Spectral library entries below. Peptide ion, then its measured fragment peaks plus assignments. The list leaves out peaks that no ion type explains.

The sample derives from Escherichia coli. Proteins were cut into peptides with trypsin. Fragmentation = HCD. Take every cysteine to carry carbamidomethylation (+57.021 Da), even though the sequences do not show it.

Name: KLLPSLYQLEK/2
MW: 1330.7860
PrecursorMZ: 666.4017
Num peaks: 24
129.102 67 y1-H2O
130.086 11 y1-NH3
136.076 15 Y immonium
147.113 14 y1
185.092 4 int PS
224.177 10 b2-H2O
242.186 12 b2
258.143 4 y2-H2O
276.153 4 y2
280.165 3 int LPS-H2O
292.131 4 int YQ
298.176 6 int LPS
327.274 11 a3
337.261 26 b3-H2O
355.270 22 b3
389.238 4 y3
489.266 11 y8++
517.301 5 y4
589.293 13 int PSLYQ
680.359 14 y5
702.376 14 int PSLYQL
880.469 13 y7
977.529 100 y8
1090.613 27 y9
Confidence: 0.99

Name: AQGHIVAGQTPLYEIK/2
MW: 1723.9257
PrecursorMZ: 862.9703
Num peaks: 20
130.087 18 y1-NH3
147.113 29 y1
167.093 23 int GH-CO
195.088 20 int GH
211.145 19 int PL
260.196 20 y2
308.170 31 int GHI
366.186 27 a4
394.184 100 b4
479.272 54 a5
503.252 26 int PLYE
507.267 62 b5
552.303 20 y4
606.336 31 b6
762.428 68 y6
945.480 17 b10-H2O
963.491 19 b10
1048.556 27 y9
1119.585 86 y10
1218.670 96 y11
Confidence: 0.99

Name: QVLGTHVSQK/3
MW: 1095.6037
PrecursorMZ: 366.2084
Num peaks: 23
129.103 100 y1-H2O
130.086 35 y1-NH3
138.092 15 y2++
147.113 42 y1
200.138 10 a2
210.124 30 b2-H2O
258.144 8 y2-NH3
278.125 13 int GTH-H2O
296.135 44 int GTH
299.669 47 y5++
309.671 25 b6-H2O++
362.202 51 y3
378.703 34 y7++
380.229 8 b4-H2O
395.202 12 int GTHV
402.721 9 b8-H2O++
409.217 10 int LGTH
426.234 8 y8-H2O++
461.271 37 y4
481.276 8 b5-H2O
598.329 29 y5
618.336 14 b6-H2O
756.392 27 y7
Confidence: 0.99

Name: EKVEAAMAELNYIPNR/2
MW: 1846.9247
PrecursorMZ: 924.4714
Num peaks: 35
175.119 18 y1
229.117 4 int VE
240.134 68 b2-H2O
258.145 24 b2
272.126 4 int EAA
300.155 11 int VEA
339.203 28 b3-H2O
357.213 45 b3
369.186 21 y3-NH3
386.214 90 y3
428.246 4 int KVEA
468.245 5 b4-H2O
486.255 4 b4
499.296 23 y4
539.277 11 b5-H2O
557.292 4 b5
610.321 10 b6-H2O
628.327 5 b6
662.367 15 y5
741.361 3 b7-H2O
759.370 10 b7
776.405 22 y6
889.486 42 y7
959.449 3 b9
1018.531 50 y8
1072.526 8 b10
1089.567 87 y9
1220.607 94 y10
1291.645 100 y11
1349.634 8 b12
1362.681 80 y12
1462.717 4 b13
1473.704 4 y13-H2O
1491.725 96 y13
1590.794 62 y14
Confidence: 0.99